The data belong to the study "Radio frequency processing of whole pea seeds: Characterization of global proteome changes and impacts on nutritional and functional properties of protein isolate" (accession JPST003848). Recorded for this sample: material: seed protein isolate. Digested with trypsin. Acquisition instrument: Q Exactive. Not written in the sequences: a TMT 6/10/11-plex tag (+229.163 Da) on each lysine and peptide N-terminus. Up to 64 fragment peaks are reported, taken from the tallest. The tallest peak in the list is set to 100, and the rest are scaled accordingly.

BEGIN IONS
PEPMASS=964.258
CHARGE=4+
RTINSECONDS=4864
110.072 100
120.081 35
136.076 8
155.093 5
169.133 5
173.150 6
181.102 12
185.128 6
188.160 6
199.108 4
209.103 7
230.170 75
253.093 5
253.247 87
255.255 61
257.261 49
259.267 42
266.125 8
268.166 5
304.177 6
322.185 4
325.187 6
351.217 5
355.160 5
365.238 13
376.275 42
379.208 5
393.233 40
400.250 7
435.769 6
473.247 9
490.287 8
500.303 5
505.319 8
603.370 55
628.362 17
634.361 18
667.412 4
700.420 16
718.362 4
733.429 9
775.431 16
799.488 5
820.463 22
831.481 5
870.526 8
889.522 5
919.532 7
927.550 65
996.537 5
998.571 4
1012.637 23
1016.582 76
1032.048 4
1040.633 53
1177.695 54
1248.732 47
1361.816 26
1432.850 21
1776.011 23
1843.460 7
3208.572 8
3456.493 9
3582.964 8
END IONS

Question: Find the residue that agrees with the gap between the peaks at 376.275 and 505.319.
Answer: The spacing of 129.044 matches glutamate (E), whose residue mass is 129.043.

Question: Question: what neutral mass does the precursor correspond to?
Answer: Take the m/z, subtract 1.00728, multiply what remains by 4, and you get 3853.003 Da.

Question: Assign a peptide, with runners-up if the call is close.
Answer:
- YPIPVAGLHALALDDSEAFFTDHQPVSVEEK, 0.99

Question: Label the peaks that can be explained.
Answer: 110.072 is immonium H, 120.081 is immonium F, 136.076 is immonium Y, 185.128 is internal AL, 209.103 is internal HA, 230.170 is cleaved tag, 253.093 is internal DH, 266.125 is internal HQ, 268.166 is internal PVA, 322.185 is internal LHA, 325.187 is internal QPV, 365.238 is a1, 376.275 is y1, 379.208 is internal AGLH, 393.233 is b1, 490.287 is b2, 505.319 is y2, 603.370 is b3, 634.361 is y3, 700.420 is b4, 733.429 is y4, 799.488 is b5, 820.463 is y5, 870.526 is b6, 919.532 is y6, 927.550 is b7, 996.537 is b17 2+, 998.571 is y7-H2O, 1012.637 is a8, 1016.582 is y7, 1032.048 is b18 2+, 1040.633 is b8, 1177.695 is b9, 1248.732 is b10, 1361.816 is b11, 1432.850 is b12

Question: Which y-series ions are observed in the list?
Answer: y1, y2, y3, y4, y5, y6 and y7.

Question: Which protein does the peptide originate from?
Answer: TOM1-like protein 2 (KIW84_032041, A0A9D5B1P8, Pisum sativum), residues 200 to 230.

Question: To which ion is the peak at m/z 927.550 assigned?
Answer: The signal at m/z 927.550 corresponds to b7, namely the first 7 residues (YPIPVAG), charge 1+.